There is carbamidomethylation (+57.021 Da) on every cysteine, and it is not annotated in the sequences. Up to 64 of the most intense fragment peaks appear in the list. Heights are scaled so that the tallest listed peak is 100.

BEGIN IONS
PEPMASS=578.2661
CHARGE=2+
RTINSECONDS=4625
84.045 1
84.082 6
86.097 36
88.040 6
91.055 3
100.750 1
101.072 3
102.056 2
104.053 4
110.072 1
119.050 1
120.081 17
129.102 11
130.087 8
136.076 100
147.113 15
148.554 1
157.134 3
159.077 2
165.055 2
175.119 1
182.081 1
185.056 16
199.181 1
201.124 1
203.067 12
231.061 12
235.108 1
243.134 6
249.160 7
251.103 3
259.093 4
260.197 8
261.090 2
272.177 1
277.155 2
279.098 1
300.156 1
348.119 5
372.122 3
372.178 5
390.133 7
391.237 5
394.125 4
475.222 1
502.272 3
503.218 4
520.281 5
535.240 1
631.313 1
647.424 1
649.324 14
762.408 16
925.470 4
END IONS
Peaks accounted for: 147.11 is y1+, 260.20 is y2+, 391.24 is y3+, 520.28 is y4+, 649.32 is y5+, 762.41 is y6+, 925.47 is y7+, 231.06 is b2+, 394.13 is b3+, 129.10 is y1-H2O+, 130.09 is y1-NH3+, 502.27 is y4-H2O+, 631.31 is y5-H2O+, 88.04 is a1+, 203.07 is a2+, 243.13 is int. LE, 249.16 is int. YL-CO, 251.10 is int. DY-CO, 259.09 is int. EE, 261.09 is int. EM, 277.16 is int. YL, 279.10 is int. DY, 372.12 is int. EEM-H2O, 372.18 is int. LEE, 390.13 is int. EEM, 503.22 is int. LEEM, 535.24 is int. YLEE, 84.05 is E-H2O immonium, 84.08 is K-NH3 immonium, 86.10 is L/I immonium, 102.06 is E immonium, 104.05 is M immonium, 136.08 is Y immonium
Candidates:
  DDYLEEMIK, 99%
Elemental formula: C50H78N10O19S | Calculated mass: 1154.5165 Da | Matched intensity: 83% | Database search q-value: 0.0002

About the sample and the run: The digesting enzyme was trypsin. MS instrument: Q Exactive.